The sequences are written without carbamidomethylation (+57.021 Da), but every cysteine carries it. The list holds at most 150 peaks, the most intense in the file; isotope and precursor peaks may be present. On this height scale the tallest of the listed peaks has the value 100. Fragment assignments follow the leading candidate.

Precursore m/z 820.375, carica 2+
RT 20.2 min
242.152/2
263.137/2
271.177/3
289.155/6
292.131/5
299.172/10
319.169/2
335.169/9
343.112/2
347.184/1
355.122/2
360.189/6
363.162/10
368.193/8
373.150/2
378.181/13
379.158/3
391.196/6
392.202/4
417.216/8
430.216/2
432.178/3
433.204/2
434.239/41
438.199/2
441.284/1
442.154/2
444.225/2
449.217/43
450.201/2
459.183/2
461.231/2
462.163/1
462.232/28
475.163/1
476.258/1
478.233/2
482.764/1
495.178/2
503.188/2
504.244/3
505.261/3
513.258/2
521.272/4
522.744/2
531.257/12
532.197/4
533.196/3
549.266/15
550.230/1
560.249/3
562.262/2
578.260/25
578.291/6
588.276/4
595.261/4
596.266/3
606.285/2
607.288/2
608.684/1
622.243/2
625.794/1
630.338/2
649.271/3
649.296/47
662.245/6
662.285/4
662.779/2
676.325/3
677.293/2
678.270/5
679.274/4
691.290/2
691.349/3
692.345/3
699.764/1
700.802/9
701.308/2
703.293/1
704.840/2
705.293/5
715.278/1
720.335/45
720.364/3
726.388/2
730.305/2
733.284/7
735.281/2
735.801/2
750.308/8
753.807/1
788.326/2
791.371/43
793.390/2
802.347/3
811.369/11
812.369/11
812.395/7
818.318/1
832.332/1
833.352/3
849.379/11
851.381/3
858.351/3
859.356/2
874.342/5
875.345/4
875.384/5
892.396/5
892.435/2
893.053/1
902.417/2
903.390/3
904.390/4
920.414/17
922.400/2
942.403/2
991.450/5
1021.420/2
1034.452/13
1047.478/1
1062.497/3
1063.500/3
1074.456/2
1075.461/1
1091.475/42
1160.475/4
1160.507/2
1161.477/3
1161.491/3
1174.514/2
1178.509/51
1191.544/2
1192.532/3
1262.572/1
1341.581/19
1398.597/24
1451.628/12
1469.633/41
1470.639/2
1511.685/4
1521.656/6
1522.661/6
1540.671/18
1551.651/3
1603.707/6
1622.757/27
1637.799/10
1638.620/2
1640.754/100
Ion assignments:
378.181: y(3)
449.217: y(4)
578.260: y(5)
649.296: y(6)
791.371: y(8)
1034.452: y(10)
1091.475: y(11)
1178.509: y(12)
1341.581: y(13)
1398.597: y(14)
1469.633: y(15)
1540.671: y(16)
242.152: b(3)
299.172: b(4)
462.232: b(5)
549.266: b(6)
606.285: b(7)
720.335: b(8)
849.379: b(9)
920.414: b(10)
991.450: b(11)
1062.497: b(12)
1191.544: b(13)
1262.572: b(14)
560.249: y(5)-H2O
1074.456: y(11)-NH3
1160.507: y(12)-H2O
662.285: y(13)-H2O 2+
662.779: y(13)-NH3 2+
691.290: y(14)-NH3 2+
1451.628: y(15)-H2O
444.225: b(5)-H2O
531.257: b(6)-H2O
588.276: b(7)-H2O
703.293: b(8)-NH3
903.390: b(10)-NH3
1174.514: b(13)-NH3
271.177: a(4)
434.239: a(5)
521.272: a(6)
578.291: a(7)
811.369: precursor-H2O 2+
292.131: int(AGY)
1063.500: b(12) iso1
1075.461: y(11)-NH3 iso1
1470.639: y(15) iso1
Top hit: VAAGYSGNEAAAEACAK
Conf.: confident, 99%
Mods: only the fixed ones; Molecular formula: C67H106N20O26S; Explained intensity: 58%; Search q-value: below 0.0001; Protein's organism: Caulobacter vibrioides; Neutral mass: 1638.735 Da; Stretches of unproven order: C15-K17

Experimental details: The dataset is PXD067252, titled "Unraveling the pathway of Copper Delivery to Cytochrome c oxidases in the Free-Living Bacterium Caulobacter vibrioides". Species: Caulobacter vibrioides NA1000. The sample: strain: NA1000; material: whole cells. Enzymatic digestion was performed using trypsin. Instrument = timsTOF Pro.